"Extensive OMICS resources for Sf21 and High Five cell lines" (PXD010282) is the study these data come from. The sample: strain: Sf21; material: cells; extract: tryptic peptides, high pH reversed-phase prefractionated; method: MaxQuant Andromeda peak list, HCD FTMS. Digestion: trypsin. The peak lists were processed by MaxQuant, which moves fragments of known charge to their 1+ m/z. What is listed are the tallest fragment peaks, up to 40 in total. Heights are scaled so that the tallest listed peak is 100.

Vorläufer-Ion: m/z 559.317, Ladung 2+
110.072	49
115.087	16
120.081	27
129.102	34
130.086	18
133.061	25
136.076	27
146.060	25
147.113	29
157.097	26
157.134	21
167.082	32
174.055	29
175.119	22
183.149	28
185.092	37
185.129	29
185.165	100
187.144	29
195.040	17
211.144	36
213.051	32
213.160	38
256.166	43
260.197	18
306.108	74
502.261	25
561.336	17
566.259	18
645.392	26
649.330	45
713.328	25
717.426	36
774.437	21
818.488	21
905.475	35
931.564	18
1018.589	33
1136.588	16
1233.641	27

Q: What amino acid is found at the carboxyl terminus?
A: K = lysine.

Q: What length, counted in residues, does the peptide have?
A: 11 residues.

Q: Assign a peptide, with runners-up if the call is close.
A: LVMEASGGILK
Reliability: 0.99
Other contenders: n/a

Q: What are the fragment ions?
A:
| m/z | ion |
|---|---|
| 129.102 | y1-H2O |
| 130.086 | y1-NH3 |
| 147.113 | y1 |
| 185.165 | a2 |
| 213.160 | b2 |
| 260.197 | y2 |
| 645.392 | y7 |
| 774.437 | y8 |
| 905.475 | y9 |